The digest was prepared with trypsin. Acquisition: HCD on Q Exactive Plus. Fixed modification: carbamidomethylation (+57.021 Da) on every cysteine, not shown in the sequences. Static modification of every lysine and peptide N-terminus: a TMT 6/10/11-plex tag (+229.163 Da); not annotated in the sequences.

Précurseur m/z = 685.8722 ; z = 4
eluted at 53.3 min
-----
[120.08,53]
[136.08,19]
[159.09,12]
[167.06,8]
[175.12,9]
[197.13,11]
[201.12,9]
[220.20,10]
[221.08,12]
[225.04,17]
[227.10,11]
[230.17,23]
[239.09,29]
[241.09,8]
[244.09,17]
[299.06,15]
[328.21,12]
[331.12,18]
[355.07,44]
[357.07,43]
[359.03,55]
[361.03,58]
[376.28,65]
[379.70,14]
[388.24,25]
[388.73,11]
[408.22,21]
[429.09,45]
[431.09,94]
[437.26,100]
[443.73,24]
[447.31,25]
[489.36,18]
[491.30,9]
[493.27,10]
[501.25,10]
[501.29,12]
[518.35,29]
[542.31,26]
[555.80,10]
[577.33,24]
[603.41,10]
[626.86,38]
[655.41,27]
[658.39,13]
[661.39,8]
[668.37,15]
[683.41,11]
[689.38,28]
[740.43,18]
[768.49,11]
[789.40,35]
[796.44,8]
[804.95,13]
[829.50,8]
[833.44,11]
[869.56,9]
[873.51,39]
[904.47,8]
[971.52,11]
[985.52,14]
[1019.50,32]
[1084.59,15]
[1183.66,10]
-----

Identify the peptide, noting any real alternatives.
1) GTPGFSGADLENLVNEAALHAAK, secure

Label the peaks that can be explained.
  120.08 Imm-F
  230.17 intact tag
  244.09 int GAD
  328.21 y4(2+)
  331.12 int SGAD
  376.28 y1
  388.24 b2
  447.31 y2
  518.35 y3
  542.31 b4
  577.33 y9(2+)
  626.86 y10(2+)
  655.41 y4
  661.39 a5
  683.41 y11(2+)
  689.38 b5
  740.43 y12(2+)
  768.49 y5
  796.44 y13-17(2+)
  804.95 y13(2+)
  833.44 b7
  904.47 b8
  1019.50 b9
Probably co-isolated: AMDELPVVVPPMATK/3 at m/z 686.06, with b5 789.40, y6 873.51, b7 985.52, b8 1084.59, b9 1183.66